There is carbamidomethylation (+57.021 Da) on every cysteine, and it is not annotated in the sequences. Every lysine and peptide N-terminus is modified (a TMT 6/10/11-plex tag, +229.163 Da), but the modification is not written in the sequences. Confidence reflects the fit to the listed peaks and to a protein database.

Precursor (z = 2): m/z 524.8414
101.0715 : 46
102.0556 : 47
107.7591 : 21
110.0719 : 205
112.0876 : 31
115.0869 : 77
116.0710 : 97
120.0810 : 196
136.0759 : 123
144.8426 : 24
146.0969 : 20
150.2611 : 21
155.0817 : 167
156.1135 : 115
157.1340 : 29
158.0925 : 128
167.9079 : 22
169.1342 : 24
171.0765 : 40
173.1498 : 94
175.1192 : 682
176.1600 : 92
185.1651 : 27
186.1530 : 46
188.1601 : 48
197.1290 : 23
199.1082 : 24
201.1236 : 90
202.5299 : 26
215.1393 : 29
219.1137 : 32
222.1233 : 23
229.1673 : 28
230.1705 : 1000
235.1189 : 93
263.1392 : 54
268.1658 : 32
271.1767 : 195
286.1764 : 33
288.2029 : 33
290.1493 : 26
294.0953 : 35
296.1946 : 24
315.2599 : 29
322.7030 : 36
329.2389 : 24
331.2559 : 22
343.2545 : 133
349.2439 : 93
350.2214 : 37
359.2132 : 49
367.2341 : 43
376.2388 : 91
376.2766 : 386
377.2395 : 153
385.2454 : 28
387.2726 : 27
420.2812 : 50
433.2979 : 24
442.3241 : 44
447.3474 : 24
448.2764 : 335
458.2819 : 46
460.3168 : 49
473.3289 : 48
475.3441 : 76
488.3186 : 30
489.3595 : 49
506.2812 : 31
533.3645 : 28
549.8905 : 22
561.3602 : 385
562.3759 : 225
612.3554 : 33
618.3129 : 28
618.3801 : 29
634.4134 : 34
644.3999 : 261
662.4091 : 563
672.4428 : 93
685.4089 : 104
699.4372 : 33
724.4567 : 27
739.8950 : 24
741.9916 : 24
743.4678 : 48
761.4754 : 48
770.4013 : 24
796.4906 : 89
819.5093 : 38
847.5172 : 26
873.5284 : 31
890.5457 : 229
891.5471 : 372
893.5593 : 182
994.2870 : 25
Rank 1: FALTVIR
Posterior probability: 0.99
PTMs: only the fixed ones | Chemical formula: C47[13C]4H86N11[15N]O11 | Calculated mass: 1047.6644 Da | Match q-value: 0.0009 | Protein match: Fructose-2,6-bisphosphatase TIGAR (Tigar, Q8BZA9) | Position in protein: 4-10 | Organism: Mus musculus
Interpreted peaks: 175.1192 y1+, 288.2029 y2+, 387.2726 y3+, 488.3186 y4+, 672.4428 y6+, 377.2395 b1+, 448.2764 b2+, 561.3602 b3+, 662.4091 b4+, 761.4754 b5+, 158.0925 y1-NH3+, 271.1767 y2-NH3+, 644.3999 b4-H2O+, 743.4678 b5-H2O+, 349.2439 a1+, 420.2812 a2+, 533.3645 a3+, 634.4134 a4+, 268.1658 int ALT-H2O, 286.1764 int ALT, 385.2454 int ALTV, 112.0876 immonium R-NH3, 120.0810 immonium F, 230.1705 cleaved tag

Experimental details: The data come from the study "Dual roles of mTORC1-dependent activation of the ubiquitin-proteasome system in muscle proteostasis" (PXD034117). The sample comes from Mus musculus. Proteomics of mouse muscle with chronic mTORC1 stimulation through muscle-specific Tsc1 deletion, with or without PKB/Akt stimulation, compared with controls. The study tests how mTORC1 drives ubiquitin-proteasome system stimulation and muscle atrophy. The sample: material: skeletal muscle. Protein digestion was performed with trypsin. Instrument = Q Exactive HF.